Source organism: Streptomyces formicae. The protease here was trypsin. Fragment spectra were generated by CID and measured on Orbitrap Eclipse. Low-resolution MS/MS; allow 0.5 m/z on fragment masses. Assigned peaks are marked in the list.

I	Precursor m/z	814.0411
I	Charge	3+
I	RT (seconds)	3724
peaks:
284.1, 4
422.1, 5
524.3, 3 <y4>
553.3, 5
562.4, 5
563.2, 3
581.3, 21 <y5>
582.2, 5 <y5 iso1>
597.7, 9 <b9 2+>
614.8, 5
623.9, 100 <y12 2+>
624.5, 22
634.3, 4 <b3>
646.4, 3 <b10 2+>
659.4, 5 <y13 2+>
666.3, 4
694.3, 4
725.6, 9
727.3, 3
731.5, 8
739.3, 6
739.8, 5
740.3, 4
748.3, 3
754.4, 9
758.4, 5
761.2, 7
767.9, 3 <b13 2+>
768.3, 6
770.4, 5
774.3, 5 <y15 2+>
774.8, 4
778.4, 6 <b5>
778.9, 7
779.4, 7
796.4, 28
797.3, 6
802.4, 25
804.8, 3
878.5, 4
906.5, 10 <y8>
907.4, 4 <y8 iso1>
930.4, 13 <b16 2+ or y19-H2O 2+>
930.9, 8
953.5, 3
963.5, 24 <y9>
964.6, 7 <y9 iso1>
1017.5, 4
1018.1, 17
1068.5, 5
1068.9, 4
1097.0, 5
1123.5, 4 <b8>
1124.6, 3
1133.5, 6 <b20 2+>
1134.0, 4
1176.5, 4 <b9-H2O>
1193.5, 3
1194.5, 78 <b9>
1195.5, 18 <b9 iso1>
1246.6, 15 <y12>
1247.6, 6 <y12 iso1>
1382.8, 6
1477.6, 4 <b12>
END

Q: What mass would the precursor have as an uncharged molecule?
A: A neutral mass of 2439.101 Da follows from (m/z − 1.00728) × 3.

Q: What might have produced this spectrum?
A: (+304.21)-EEAGSDDDAPGEGPDIGSYVR
Estimated probability: 0.99
Alternative assignments: none close